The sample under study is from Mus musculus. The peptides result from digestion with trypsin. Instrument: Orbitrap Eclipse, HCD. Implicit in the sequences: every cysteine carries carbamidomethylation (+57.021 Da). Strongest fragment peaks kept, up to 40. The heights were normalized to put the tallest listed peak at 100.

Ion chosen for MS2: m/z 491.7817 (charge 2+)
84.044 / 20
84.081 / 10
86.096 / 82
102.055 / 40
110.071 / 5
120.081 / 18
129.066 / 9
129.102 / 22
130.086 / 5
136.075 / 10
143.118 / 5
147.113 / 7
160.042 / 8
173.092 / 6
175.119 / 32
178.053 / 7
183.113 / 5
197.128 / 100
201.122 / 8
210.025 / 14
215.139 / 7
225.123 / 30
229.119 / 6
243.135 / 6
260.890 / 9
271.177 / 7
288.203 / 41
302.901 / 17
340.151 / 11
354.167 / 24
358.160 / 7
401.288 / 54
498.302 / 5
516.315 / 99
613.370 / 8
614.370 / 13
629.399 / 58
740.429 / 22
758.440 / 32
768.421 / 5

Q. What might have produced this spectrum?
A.
1. (pyro)-QIELDLLR, probability 0.99

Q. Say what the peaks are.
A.
197.128 a2
516.315 y4
86.096 L/I immonium
629.399 y5
401.288 y3
288.203 y2
102.055 E immonium
175.119 y1
758.440 y6
225.123 b2
354.167 b3
740.429 y6-H2O
84.044 a1
340.151 int(ELD-H2O)
201.122 int(LD-CO)
358.160 int(ELD)
271.177 y2-NH3
215.139 int(IE-CO)
229.119 int(LD)
243.135 int(IE)
498.302 y4-H2O

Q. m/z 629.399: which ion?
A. m/z 629.399 = y5; the last 5 residues (LDLLR), charge 1+.